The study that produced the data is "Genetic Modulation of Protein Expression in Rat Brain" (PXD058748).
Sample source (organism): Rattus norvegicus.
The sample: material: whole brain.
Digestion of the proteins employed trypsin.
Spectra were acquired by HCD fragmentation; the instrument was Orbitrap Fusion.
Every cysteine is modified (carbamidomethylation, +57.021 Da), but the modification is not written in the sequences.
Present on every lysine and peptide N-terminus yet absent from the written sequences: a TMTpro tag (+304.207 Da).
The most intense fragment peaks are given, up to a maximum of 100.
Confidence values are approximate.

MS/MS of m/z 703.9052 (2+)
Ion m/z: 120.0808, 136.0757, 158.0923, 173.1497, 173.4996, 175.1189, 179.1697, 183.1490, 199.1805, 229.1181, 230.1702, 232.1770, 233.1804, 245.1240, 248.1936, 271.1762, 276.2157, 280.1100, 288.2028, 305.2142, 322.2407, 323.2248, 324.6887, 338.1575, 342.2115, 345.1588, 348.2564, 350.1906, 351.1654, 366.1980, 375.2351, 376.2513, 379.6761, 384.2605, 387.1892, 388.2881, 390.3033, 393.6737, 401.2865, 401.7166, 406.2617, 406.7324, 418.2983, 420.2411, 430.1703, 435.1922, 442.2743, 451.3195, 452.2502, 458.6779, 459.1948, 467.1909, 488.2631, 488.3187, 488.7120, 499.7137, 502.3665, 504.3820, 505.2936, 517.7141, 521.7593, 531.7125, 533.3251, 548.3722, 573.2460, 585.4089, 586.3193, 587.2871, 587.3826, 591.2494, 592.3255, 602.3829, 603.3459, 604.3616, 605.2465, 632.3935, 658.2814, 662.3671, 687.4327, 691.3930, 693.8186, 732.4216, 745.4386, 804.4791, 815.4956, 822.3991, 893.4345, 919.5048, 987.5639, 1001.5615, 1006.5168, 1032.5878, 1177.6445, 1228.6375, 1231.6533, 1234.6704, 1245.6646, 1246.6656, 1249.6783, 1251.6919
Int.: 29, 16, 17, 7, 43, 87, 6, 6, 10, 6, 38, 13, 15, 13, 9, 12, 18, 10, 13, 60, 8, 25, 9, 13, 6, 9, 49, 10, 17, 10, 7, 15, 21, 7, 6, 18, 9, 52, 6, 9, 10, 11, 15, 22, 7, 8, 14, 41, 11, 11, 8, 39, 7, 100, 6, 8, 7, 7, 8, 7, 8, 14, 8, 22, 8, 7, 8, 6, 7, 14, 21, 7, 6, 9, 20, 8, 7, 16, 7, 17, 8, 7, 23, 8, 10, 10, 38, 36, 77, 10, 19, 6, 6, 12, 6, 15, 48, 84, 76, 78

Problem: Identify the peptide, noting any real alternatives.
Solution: DLECALLLR [99%]

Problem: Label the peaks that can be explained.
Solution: 175.12 [y1] | 987.56 [y8] | 305.21 [cleaved tag] | 893.43 [b5] | 745.44 [y6] | 420.24 [b1] | 1006.52 [b6] | 158.09 [y1-NH3] | 662.37 [b3] | 288.20 [y2] | 271.18 [y2-NH3] | 822.40 [b4] | 533.33 [b2] | 384.26 [y3-NH3] | 585.41 [y5] | 401.29 [y3]